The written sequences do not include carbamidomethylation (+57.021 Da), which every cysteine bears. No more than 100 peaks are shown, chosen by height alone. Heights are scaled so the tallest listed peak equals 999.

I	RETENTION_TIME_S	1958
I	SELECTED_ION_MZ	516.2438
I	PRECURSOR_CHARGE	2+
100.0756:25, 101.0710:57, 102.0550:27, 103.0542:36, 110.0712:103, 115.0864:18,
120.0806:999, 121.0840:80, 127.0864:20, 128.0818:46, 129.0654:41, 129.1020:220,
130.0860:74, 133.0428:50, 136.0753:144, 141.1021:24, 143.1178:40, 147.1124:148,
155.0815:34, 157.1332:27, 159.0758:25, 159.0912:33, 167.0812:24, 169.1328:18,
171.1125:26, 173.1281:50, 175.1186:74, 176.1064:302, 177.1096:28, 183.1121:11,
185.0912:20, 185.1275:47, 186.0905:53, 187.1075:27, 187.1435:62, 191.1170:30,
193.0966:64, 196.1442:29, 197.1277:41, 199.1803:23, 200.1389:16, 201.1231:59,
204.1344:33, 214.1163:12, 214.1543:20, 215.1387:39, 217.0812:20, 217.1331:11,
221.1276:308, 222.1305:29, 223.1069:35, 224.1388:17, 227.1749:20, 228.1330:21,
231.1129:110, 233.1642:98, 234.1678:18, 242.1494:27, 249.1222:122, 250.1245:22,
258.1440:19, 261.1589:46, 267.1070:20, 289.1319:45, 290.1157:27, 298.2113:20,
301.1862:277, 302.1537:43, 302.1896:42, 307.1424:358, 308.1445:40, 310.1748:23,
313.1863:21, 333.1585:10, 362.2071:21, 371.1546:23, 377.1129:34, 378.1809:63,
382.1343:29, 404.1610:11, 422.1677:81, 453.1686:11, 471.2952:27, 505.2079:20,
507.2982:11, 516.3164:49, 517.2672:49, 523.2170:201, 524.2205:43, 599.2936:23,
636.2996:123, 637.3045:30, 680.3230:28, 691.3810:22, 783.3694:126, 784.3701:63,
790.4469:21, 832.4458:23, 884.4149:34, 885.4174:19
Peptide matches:
1. FTFITDCK (confidence 99%)
Modifications: only the fixed ones; Calculated monoisotopic mass: 1030.4794 Da; Error: -6.1 ppm; Protein: T-complex protein 1 subunit gamma (CCT3, P49368); Measured neutral mass: 1030.473 Da; Residues the ladder does not order: none
Ion assignments: 120.0806 is immonium F, 307.1424 is y(2), 221.1276 is a(2), 129.1020 is y(1)-H2O, 523.2170 is y(4), 147.1124 is y(1), 783.3694 is y(6), 636.2996 is y(5), 249.1222 is b(2), 231.1129 is b(2)-H2O, 233.1642 is int. FI-CO, 422.1677 is y(3), 121.0840 is immonium F 13C, 130.0860 is y(1)-NH3, 784.3701 is y(6) 13C, 378.1809 is b(3)-H2O, 187.1435 is int. IT-CO, 133.0428 is immonium C(cam), 261.1589 is int. FI, 289.1319 is y(2)-H2O, 524.2205 is y(4) 13C, 197.1277 is int. IT-H2O, 308.1445 is y(2) 13C, 215.1387 is int. IT, 377.1129 is int. TDC, 884.4149 is y(7), 637.3045 is y(5) 13C, 222.1305 is a(2) 13C, 290.1157 is y(2)-NH3, 250.1245 is b(2) 13C, 362.2071 is int. TFI, 505.2079 is y(4)-H2O, 217.0812 is int. TD, 885.4174 is y(7) 13C, 234.1678 is int. FI-CO 13C, 404.1610 is y(3)-H2O

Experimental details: Biological source: Homo sapiens. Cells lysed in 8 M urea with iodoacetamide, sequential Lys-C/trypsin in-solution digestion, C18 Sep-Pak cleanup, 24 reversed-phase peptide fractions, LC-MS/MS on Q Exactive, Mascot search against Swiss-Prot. Experimental condition: run type: fraction series; strain: MHCC97H; material: cells; health: hepatocellular carcinoma; method: Q Exactive, data-dependent LC-MS/MS. The data were collected using HCD fragmentation.